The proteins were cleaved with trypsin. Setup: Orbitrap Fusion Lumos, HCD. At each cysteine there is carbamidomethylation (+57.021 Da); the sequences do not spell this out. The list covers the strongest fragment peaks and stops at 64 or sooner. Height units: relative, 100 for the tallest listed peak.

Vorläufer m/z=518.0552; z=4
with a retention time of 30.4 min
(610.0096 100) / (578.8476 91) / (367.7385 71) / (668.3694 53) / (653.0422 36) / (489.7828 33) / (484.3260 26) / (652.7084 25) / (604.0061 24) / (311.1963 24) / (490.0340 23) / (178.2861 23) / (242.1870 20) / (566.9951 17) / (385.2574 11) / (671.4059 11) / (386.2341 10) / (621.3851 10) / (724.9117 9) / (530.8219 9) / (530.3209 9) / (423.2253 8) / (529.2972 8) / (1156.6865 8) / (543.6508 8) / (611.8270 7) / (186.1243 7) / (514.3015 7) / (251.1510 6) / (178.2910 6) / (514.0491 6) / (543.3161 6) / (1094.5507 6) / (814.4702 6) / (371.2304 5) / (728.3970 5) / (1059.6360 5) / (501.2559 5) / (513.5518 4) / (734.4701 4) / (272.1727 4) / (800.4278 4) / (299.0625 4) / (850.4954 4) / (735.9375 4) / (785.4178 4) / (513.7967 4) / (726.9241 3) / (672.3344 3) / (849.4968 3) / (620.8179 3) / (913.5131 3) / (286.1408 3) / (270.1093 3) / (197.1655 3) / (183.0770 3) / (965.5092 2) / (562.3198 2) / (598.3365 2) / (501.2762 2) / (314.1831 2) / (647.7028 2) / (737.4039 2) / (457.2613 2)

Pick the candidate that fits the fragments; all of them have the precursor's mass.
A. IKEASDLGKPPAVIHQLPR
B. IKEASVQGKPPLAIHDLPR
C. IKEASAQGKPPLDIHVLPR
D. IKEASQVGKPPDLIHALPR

C

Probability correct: 0.99
Matched peaks: 272.1727 (y(2)+) | 385.2574 (y(3)+) | 484.3260 (y(4)+) | 621.3851 (y(5)+) | 311.1963 (y(5)++) | 734.4701 (y(6)+) | 367.7385 (y(6)++) | 849.4968 (y(7)+) | 1059.6360 (y(9)+) | 530.3209 (y(9)++) | 1156.6865 (y(10)+) | 578.8476 (y(10)++) | 386.2341 (y(10)+++) | 671.4059 (y(12)++) | 514.3015 (y(14)+++) | 814.4702 (y(15)++) | 543.3161 (y(15)+++) | 566.9951 (y(16)+++) | 610.0096 (y(17)+++) | 652.7084 (y(18)+++) | 489.7828 (y(18)++++) | 242.1870 (b(2)+) | 371.2304 (b(3)+) | 529.2972 (b(5)+) | 728.3970 (b(7)+) | 785.4178 (b(8)+) | 913.5131 (b(9)+) | 457.2613 (b(9)++) | 668.3694 (b(13)++) | 724.9117 (b(14)++) | 562.3198 (b(16)+++) | 726.9241 (y(13)-NH3++) | 513.5518 (parent-H2O++++) | 513.7967 (parent-NH3++++) | 186.1243 (int(GK)) | 251.1510 (int(IH)) | 314.1831 (int(QGK)) | 423.2253 (int(PPLD)) | 490.0340 (y(18)++++ M+1) | 514.0491 (parent-NH3++++ M+1) | 530.8219 (y(9)++ M+1) | 543.6508 (y(15)+++ M+1) | 653.0422 (y(18)+++ M+1)